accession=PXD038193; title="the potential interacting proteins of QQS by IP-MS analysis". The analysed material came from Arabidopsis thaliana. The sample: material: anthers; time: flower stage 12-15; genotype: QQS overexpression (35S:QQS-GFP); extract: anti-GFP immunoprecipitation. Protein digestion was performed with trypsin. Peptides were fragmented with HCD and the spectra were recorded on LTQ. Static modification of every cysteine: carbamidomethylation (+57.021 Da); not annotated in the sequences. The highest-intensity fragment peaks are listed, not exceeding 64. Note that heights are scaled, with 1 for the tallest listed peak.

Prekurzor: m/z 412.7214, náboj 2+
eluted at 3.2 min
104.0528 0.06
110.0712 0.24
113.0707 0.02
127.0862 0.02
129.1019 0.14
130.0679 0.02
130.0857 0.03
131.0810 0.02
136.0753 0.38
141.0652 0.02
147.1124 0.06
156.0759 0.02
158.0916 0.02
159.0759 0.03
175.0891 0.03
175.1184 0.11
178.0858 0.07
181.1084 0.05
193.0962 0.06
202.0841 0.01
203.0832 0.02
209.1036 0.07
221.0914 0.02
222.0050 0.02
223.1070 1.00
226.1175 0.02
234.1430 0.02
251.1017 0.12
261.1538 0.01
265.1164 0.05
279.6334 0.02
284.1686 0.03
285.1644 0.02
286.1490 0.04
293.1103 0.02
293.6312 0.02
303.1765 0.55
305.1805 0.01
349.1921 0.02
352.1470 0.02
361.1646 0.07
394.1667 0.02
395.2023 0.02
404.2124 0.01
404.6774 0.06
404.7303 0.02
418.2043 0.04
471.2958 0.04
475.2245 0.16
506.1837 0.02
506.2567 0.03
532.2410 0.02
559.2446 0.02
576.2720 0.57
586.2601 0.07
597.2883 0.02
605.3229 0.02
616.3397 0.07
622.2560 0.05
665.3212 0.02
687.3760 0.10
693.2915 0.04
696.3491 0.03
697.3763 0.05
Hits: no confident match
Observed mass: 823.428 Da